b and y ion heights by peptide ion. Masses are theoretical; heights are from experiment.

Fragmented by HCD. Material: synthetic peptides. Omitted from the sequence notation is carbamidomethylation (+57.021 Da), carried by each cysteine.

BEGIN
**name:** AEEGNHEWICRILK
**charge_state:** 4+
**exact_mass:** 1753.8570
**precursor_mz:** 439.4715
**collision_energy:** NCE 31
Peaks
147.1128 = 84 "y1",
201.0870 = 82 "b2",
260.1969 = 26 "y2",
330.1296 = 2 "b3",
345.2100 = 12 "y5++",
373.2809 = 5 "y3",
401.7520 = 12 "y6++",
418.8974 = 16 "y9+++",
456.9117 = 7 "y10+++",
475.9189 = 47 "y11+++",
494.7917 = 26 "y7++",
518.9330 = 26 "y12+++",
529.3820 = 12 "y4",
559.3130 = 35 "y8++",
561.9472 = 2 "y13+++",
627.8424 = 42 "y9++",
684.8639 = 9 "y10++",
689.4127 = 100 "y5",
713.3746 = 42 "y11++",
777.8959 = 7 "y12++",
802.4968 = 35 "y6",
988.5760 = 19 "y7",
1117.6187 = 7 "y8"
END

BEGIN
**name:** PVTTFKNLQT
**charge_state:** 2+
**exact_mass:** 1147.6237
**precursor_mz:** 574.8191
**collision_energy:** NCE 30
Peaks
120.0655 = 21 "y1",
197.1284 = 100 "b2",
248.1241 = 12 "y2",
298.1761 = 30 "b3",
394.7187 = 1 "b7++",
399.2238 = 8 "b4",
451.2607 = 8 "b8++",
475.2511 = 4 "y4",
515.2900 = 11 "b9++",
546.2922 = 10 "b5",
603.3461 = 13 "y5",
674.3872 = 5 "b6",
750.4145 = 14 "y6",
788.4301 = 7 "b7",
851.4622 = 17 "y7",
901.5142 = 11 "b8",
952.5098 = 57 "y8",
1029.5728 = 5 "b9",
1051.5782 = 11 "y9"
END

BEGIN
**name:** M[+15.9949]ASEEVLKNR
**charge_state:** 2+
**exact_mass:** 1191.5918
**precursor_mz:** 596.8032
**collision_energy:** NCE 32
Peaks
175.1190 = 27 "y1",
219.0798 = 45 "b2",
289.1619 = 19 "y2",
379.7296 = 10 "y6++",
417.2568 = 26 "y3",
487.7669 = 18 "y8++",
523.2855 = 14 "y9++",
530.3409 = 36 "y4",
564.1970 = 11 "b5",
629.4093 = 39 "y5",
758.4519 = 41 "y6",
887.4945 = 42 "y7",
974.5266 = 100 "y8",
1045.5636 = 25 "y9"
END

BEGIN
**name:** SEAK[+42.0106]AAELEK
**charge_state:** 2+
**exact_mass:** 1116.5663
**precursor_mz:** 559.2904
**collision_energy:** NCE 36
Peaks
147.1128 = 40 "y1",
217.0819 = 91 "b2",
276.1554 = 31 "y2",
288.1190 = 13 "b3",
389.2395 = 38 "y3",
415.7346 = 11 "y7++",
451.2531 = 4 "y8++",
458.2245 = 7 "b4",
518.2820 = 19 "y4",
529.2617 = 3 "b5",
589.3192 = 48 "y5",
600.2988 = 1 "b6",
660.3563 = 100 "y6",
830.4618 = 28 "y7",
901.4989 = 38 "y8"
END